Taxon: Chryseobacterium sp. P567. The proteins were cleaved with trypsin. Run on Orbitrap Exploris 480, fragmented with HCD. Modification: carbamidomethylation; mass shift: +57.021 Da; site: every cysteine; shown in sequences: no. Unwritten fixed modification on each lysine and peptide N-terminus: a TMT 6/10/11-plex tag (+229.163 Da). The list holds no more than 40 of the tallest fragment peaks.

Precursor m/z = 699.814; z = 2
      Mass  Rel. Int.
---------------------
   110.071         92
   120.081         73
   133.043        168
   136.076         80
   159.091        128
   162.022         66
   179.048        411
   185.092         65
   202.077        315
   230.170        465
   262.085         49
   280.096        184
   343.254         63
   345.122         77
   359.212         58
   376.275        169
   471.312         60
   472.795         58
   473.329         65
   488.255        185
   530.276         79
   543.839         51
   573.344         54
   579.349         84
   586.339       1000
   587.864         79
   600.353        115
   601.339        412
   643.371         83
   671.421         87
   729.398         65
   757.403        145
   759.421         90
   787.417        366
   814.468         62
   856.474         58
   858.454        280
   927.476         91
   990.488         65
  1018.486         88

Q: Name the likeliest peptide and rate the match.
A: EELWACTTC
Probability: 0.99
Also possible: nothing close

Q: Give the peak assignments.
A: cleaved tag at 230.170; b3 at 601.339; y1 at 179.048; b4 at 787.417; b5 at 858.454; b2 at 488.255; y2 at 280.096; immonium C(cam) at 133.043; immonium W at 159.091; a4 at 759.421; b6 at 1018.486; a6 at 990.488; b1 at 359.212; a3 at 573.344; y2-H2O at 262.085

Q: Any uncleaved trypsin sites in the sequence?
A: Zero.

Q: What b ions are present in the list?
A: b1, b2, b3, b4, b5 and b6.

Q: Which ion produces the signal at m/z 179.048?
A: That peak, m/z 179.048, is y1: the last residue (C), charge 1+.